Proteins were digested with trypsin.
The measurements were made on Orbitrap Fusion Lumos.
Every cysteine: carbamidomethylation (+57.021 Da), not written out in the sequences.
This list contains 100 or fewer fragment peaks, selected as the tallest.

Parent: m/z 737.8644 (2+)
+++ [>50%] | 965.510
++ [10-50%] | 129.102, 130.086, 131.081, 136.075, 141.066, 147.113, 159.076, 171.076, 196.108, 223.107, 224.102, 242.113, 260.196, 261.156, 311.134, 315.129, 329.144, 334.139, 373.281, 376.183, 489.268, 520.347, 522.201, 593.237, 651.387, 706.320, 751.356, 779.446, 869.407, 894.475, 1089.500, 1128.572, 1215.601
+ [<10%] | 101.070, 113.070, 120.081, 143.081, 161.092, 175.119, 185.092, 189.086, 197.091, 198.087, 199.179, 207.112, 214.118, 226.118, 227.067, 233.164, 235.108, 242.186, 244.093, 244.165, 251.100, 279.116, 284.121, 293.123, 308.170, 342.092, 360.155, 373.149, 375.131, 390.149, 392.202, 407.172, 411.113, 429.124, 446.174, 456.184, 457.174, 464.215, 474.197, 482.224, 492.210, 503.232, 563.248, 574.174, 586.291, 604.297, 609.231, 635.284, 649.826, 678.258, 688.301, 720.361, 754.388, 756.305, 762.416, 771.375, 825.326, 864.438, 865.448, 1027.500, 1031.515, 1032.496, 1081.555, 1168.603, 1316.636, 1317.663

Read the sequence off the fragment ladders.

The precursor m/z of 737.8644 at charge 2+ translates to a neutral mass of 1473.714 Da.

y ions: C-terminus first, starting mass water plus a proton (19.018):
y1 147.113: +128.095 = K
y2 260.196: +113.083 = L/I
y3 373.281: +113.085 = L/I
y4 520.347: +147.066 = F
y5 651.387: +131.040 = M
y6 779.446: +128.059 = Q
y7 894.475: +115.029 = D
y8 965.510: +71.035 = A
y9 1128.572: +163.062 = Y
y10 1215.601: +87.029 = S
From the last y ion to the intact peptide (MH+): 259.12 = a gap that may be K + M (this step gives no order)

From these steps alone: <259.12>SYADQMFLLK. Any L could be I.

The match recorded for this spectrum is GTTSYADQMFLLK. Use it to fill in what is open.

- GTT: calculated 259.117, observed 259.12
Total: 1473.717 Da calculated, 1473.714 Da from the precursor.

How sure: 0.99
Fragment matches: 965.510 (y8) | 894.475 (y7) | 136.075 (imm Y) | 1128.572 (y9) | 1215.601 (y10) | 147.113 (y1) | 242.113 (b3-H2O) | 520.347 (y4) | 260.196 (y2) | 373.281 (y3) | 779.446 (y6) | 651.387 (y5) | 329.144 (b4-H2O) | 223.107 (int(SY-CO)) | 171.076 (int(TS-H2O)) | 159.076 (b2) | 129.102 (y1-H2O) | 315.129 (int(ADQ)) | 130.086 (y1-NH3) | 522.201 (int(DQMF)) | 141.066 (b2-H2O) | 131.081 (a2) | 375.131 (int(DQM)) | 161.092 (int(TS-CO)) | 189.086 (int(TS)) | 251.100 (int(SY)) | 762.416 (y6-NH3) | 120.081 (imm F) | 392.202 (int(MFL)) | 244.093 (int(DQ)) | 279.116 (int(MF)) | 492.210 (b5-H2O) | 407.172 (int(QMF)) | 235.108 (int(YA)) | 101.070 (imm Q) | 207.112 (int(YA-CO)) | 649.826 (y11-H2O++) | 242.186 (y2-H2O) | 563.248 (b6-H2O)
Likely also present: EDDSYLFDLDNK (2+, m/z 737.32): 261.156 (y2) | 376.183 (y3) | 489.268 (y4) | 751.356 (y6) | 864.438 (y7) | 1027.500 (y8)